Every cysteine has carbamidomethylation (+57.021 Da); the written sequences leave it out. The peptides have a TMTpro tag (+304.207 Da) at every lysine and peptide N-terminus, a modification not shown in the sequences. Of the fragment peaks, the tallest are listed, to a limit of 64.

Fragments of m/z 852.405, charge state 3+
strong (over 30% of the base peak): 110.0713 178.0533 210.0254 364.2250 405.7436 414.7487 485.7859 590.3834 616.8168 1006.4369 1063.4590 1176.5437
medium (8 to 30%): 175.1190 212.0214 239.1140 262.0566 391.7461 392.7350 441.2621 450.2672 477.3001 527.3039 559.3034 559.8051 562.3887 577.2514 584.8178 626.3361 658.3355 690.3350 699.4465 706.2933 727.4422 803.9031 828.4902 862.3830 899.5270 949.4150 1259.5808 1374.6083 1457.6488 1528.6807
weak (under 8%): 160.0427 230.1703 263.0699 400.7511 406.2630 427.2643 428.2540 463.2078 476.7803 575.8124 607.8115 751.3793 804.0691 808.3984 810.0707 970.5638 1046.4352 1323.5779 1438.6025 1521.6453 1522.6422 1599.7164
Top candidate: TAIHTAAM[Oxidation]DM[Oxidation]LGGSGVENQCR (prob. 0.99)
Mods: oxidation on M8 and oxidation on M10
Monoisotopic mass: 2554.1899 Da
Share of listed intensity explained: 75%
Order not shown by the fragments: G15-V16, Q19-C20
Assignments: 1063.4590 -> y10, 590.3834 -> b3, 110.0713 -> H immonium, 414.7487 -> b5 2+, 1176.5437 -> y11, 364.2250 -> b4 2+, 485.7859 -> b7 2+, 405.7436 -> b5-H2O 2+, 616.8168 -> b9 2+, 1006.4369 -> y9, 477.3001 -> b2, 441.2621 -> b6-H2O 2+, 727.4422 -> b4, 450.2672 -> b6 2+, 1259.5808 -> y12-CH4SO, 862.3830 -> y7, 1374.6083 -> y13-CH4SO, 577.2514 -> y4, 706.2933 -> y5, 690.3350 -> b10 2+, 949.4150 -> y8, 175.1190 -> y1, 803.9031 -> b13 2+, 562.3887 -> a3, 828.4902 -> b5, 559.8051 -> b8 2+ iso1, 559.3034 -> b8 2+, 699.4465 -> a4, 899.5270 -> b6, 239.1140 -> int HT, 406.2630 -> b1, 1046.4352 -> y10-NH3, 970.5638 -> b7, 1522.6422 -> y14-CH4SO iso1, 1323.5779 -> y12, 263.0699 -> int M[Oxidation]D, 476.7803 -> b7-H2O 2+, 607.8115 -> b9-H2O 2+, 463.2078 -> y3, 1521.6453 -> y14-CH4SO, 1438.6025 -> y13

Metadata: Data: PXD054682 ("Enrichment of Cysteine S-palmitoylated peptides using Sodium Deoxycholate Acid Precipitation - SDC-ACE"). The study covers Acyrthosiphon pisum and Mus musculus. Carbonate membrane enrichment, NEM blocking of free cysteines, Lys-C/trypsin digestion, TMTpro labelling, SDC acid precipitation, DTT de-palmitoylation and iodoacetamide alkylation, high-pH RP fractionation into 20 fractions; nanoLC C18, Orbitrap Exploris 480, HCD. Conditions of this sample: material: tissue membrane protein fraction (pooled TMT mix of six tissues); tmt channels: kidney, heart, brain, liver, brown adipose tissue, white adipose tissue (2 replicates each), tissue mixture; extract: SDC-ACE enriched de-palmitoylated peptides; method: TMTpro labelling, high pH RP fractionation, Orbitrap Exploris 480, HCD; fraction: high pH fraction 05. For digestion, trypsin was used. Fragmentation mode: HCD.